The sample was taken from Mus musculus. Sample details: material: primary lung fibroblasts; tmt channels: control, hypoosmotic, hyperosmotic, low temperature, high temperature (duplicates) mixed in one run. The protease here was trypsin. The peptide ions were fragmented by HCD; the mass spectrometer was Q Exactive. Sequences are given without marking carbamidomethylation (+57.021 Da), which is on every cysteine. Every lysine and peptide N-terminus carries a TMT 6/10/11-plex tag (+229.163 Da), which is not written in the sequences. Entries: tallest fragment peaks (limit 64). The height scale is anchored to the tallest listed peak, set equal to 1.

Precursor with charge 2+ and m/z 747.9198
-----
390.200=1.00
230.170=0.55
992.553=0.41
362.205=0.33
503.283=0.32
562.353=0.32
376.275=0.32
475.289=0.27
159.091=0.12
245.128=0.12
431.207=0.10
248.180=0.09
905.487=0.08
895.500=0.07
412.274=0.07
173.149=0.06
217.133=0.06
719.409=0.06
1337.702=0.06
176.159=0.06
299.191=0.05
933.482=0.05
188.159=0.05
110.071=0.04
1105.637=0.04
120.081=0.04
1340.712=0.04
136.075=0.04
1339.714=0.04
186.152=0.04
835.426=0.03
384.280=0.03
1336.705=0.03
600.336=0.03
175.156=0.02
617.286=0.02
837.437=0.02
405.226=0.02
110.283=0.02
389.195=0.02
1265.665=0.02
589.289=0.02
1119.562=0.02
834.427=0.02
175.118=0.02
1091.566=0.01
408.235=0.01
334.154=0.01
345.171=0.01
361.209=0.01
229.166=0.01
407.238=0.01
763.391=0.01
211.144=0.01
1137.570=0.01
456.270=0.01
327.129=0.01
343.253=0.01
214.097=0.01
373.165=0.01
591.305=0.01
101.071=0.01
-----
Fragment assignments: 390.20: b1, 230.17: whole tag, 992.55: y5, 362.21: a1, 503.28: b2, 562.35: y2, 376.28: y1, 475.29: a2, 159.09: immonium W, 245.13: int(PF), 431.21: int(PFW), 905.49: a5, 895.50: y4, 217.13: int(PF-CO), 933.48: b5, 1105.64: y6, 120.08: immonium F, 600.34: b3, 617.29: int(PFWW), 1119.56: b6, 1091.57: a6, 334.15: int(FW), 345.17: int(WW-CO), 211.14: int(IP), 373.17: int(WW)
Match: CIPFWWK (strong)
Monoisotopic mass: 1493.8259 Da
Bonds covered: 5 of 6
Observed mass: 1493.825 Da
Order not fixed by the main ion series: F4-W5